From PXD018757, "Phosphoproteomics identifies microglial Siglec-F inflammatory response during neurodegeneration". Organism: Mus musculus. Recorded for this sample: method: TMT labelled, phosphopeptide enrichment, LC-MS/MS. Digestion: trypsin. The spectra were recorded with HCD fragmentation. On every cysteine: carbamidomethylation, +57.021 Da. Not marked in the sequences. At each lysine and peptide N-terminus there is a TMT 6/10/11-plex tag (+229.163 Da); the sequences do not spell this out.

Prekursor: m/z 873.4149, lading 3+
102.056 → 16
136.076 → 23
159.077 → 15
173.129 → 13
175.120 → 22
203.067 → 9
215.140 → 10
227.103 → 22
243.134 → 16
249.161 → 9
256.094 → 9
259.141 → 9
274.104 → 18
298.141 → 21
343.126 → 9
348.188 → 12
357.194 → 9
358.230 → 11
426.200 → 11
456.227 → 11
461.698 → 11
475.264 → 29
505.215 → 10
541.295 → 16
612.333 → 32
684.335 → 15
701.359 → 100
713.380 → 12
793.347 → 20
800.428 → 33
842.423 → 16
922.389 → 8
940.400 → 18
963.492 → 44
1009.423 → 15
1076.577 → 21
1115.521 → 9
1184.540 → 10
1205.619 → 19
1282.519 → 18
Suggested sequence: QNS(ph)ATESADSIEIYVPEAQTR
How sure: 0.99
Modified residues: phosphorylation on S3; Precursor mass error: +4.5 ppm
Peak labels: 102.056 imm(E), 136.076 imm(Y), 159.077 internal SA, 175.120 y1, 203.067 internal DS, 215.140 internal IE-CO, 227.103 internal PE, 243.134 internal IE, 256.094 internal SAD-H2O, 259.141 y2-NH3, 274.104 internal SAD, 298.141 internal PEA, 358.230 b1, 426.200 internal PEAQ, 475.264 y4, 541.295 b3-H3PO4, 612.333 b4-H3PO4, 684.335 y6-NH3, 701.359 y6, 713.380 b5-H3PO4, 793.347 b5-H2O, 800.428 y7, 842.423 b6-H3PO4, 922.389 b6-H2O, 940.400 b6, 963.492 y8, 1009.423 b7-H2O, 1076.577 y9, 1115.521 b9-H3PO4, 1205.619 y10, 1282.519 b10-H2O